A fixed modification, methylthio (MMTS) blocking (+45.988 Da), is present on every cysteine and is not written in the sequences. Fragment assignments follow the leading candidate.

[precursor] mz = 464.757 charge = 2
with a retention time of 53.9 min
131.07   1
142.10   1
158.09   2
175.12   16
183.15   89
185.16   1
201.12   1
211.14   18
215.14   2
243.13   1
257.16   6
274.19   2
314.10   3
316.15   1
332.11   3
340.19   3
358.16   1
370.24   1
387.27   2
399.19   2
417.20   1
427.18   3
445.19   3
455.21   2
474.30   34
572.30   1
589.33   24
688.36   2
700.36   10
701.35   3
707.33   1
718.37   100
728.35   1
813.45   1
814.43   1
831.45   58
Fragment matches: 175.12 = y1 | 274.19 = y2 | 387.27 = y3 | 474.30 = y4 | 589.33 = y5 | 718.37 = y6 | 831.45 = y7 | 211.14 = b2 | 340.19 = b3 | 455.21 = b4 | 158.09 = y1-NH3 | 257.16 = y2-NH3 | 370.24 = y3-NH3 | 572.30 = y5-NH3 | 700.36 = y6-H2O | 813.45 = y7-H2O | 814.43 = y7-NH3 | 183.15 = a2 | 201.12 = int. SI | 215.14 = int. IE-CO | 243.13 = int. IE | 314.10 = int. EDS-H2O | 316.15 = int. DSI | 332.11 = int. EDS | 358.16 = int. IED | 445.19 = int. IEDS
Shortlist:
#1 PIEDSIVR | high
Modified residues: none | Matched intensity: 96% | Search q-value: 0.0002 | Measured neutral mass: 927.499 Da | Termini: one end was not made by the enzyme | Order not shown by the fragments: none

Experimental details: Organism of origin: Marchantia polymorpha. The enzyme used for digestion was trypsin. The peptide ions were fragmented by HCD; the mass spectrometer was Orbitrap Exploris 480.